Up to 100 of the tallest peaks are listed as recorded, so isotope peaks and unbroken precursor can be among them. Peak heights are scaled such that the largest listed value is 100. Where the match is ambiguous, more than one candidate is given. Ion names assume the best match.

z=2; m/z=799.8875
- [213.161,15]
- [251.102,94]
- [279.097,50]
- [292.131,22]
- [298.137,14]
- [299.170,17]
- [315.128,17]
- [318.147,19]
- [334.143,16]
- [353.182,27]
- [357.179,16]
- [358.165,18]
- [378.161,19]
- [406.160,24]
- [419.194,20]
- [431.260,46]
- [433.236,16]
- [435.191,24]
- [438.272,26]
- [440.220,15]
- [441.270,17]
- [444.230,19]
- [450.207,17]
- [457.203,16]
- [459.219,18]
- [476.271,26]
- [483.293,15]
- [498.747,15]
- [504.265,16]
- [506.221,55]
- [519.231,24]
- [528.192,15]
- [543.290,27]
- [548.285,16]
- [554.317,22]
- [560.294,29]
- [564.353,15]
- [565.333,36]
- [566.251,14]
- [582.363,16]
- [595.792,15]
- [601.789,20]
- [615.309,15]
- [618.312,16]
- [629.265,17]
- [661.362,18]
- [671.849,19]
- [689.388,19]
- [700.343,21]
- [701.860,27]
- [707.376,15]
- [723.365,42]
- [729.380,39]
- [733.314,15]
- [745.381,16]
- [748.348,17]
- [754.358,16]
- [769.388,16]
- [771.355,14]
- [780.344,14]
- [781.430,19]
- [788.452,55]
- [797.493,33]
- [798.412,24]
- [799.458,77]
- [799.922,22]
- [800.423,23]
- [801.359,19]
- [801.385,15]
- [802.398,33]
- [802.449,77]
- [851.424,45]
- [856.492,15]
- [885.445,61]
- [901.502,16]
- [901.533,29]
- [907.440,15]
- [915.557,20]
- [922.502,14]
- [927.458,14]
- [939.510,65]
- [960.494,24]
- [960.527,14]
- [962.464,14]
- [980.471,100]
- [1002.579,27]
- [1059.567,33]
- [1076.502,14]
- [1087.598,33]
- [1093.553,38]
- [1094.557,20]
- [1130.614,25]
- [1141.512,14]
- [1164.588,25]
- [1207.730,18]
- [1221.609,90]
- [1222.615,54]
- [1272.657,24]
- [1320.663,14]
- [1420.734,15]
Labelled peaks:
980.47	y_8
251.10	a_2
1221.61	y_11
506.22	b_5
1222.62	y_11 isotope
279.10	b_2
431.26	y_4
851.42	y_7
723.37	y_6
1093.55	y_9
560.29	y_5
1164.59	y_10
435.19	b_4
1094.56	y_9 isotope
378.16	b_3
748.35	b_7
962.46	y_8-H2O
1320.66	y_12
What it could be:
  DYVGALEQYENGIK - 0.99
Chemical formula: C71H107N17O25
Explained intensity: 30%
Bond coverage: 9 of 13

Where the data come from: The sample material stems from Arabidopsis thaliana. Recorded for this sample: extract: IgG bead affinity purification, in-gel tryptic digest. The protease used was trypsin. Measured on maXis.